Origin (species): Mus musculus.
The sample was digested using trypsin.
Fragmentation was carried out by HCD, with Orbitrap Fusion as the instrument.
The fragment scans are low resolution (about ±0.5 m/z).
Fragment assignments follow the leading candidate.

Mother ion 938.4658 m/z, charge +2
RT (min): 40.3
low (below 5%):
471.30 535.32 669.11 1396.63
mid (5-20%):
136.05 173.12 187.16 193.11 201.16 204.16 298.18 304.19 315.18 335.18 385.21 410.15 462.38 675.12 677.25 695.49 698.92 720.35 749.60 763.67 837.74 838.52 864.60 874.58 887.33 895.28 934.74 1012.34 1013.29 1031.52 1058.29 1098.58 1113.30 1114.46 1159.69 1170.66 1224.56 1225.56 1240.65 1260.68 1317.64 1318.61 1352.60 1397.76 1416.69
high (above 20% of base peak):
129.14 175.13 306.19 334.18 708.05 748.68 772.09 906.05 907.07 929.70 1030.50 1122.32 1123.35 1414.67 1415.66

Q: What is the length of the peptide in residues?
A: 17 residues in total.

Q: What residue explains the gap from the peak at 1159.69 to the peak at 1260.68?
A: For a gap of 100.99, the match is threonine (T), with residue mass 101.05.

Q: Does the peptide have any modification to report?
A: No, none.

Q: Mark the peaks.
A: 175.13 -> y1 +R; 304.19 -> y2 +E; 720.35 -> y6; 1030.50 -> y10; 1159.69 -> y11 +E; 1260.68 -> y12 +T; 1317.64 -> y13 +G; 1414.67 -> y14 +P; 708.05 -> y14(2+); 772.09 -> y15(2+) +K; 334.18 -> b2 +FW; 462.38 -> b3 +K; 1396.63 -> y14-H2O; 1397.76 -> y14-NH3; 698.92 -> y14-H2O(2+); 306.19 -> a2; 929.70 -> prec-H2O(2+); 1031.52 -> y10+i; 1318.61 -> y13+i; 1415.66 -> y14+i

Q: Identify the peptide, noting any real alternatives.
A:
* FWKPGTEGPGVSISEER (confident, 99%)

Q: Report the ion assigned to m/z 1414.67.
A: What appears at m/z 1414.67 is y14, namely the last 14 residues (PGTEGPGVSISEER), charge 1+.